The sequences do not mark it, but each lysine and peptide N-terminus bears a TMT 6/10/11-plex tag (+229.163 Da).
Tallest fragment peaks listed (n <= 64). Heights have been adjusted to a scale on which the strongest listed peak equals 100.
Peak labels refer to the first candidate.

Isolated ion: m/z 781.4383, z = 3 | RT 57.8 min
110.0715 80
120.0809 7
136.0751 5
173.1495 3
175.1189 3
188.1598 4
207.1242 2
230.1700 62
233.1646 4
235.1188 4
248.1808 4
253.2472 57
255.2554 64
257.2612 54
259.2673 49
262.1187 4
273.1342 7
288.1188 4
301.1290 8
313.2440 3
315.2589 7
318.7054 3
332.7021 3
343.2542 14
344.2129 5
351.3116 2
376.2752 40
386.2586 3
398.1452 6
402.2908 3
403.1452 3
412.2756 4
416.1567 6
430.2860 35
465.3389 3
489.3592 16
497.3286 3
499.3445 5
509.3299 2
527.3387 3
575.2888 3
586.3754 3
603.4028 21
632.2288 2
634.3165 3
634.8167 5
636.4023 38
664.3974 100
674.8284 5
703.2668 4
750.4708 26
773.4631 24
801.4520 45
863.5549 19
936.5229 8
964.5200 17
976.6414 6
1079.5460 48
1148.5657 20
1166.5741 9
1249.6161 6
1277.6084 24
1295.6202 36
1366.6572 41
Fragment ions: 376.2752 is y1; 489.3592 is y2; 603.4028 is y3; 750.4708 is y4; 863.5549 is y5; 976.6414 is y6; 343.2542 is b1; 430.2860 is b2; 527.3387 is b3; 664.3974 is b4; 332.7021 is b4++; 801.4520 is b5; 964.5200 is b6; 1079.5460 is b7; 1166.5741 is b8; 1295.6202 is b9; 1366.6572 is b10; 586.3754 is y3-NH3; 412.2756 is b2-H2O; 509.3299 is b3-H2O; 1148.5657 is b8-H2O; 1277.6084 is b9-H2O; 674.8284 is b10-H2O++; 315.2589 is a1; 402.2908 is a2; 499.3445 is a3; 636.4023 is a4; 773.4631 is a5; 936.5229 is a6; 207.1242 is int(PH-CO); 235.1188 is int(PH); 262.1187 is int(FN); 273.1342 is int(HY-CO); 288.1188 is int(SEA); 301.1290 is int(HY); 403.1452 is int(DSEA); 416.1567 is int(HYD); 110.0715 is H immonium; 120.0809 is F immonium; 136.0751 is Y immonium; 230.1700 is whole tag
Top candidate: LSPHHYDSEAILFNIK 0.99
Mods: only the fixed ones; Calculated monoisotopic mass: 2341.2836 Da; Precursor mass error: +4.0 ppm; Matched intensity: 73%; Bond coverage: 15 of 15; Protein: p54 protein (p54, O49927); Residues: 141-156; Organism: Pisum sativum; Stretches of unproven order: none

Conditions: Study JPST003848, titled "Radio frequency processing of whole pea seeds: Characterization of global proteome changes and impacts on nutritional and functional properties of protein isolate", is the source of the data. Material from Lathyrus oleraceus subsp. oleraceus was analysed. Recorded for this sample: material: seed protein isolate. Protein cleavage by trypsin. The mass spectrometer was Q Exactive.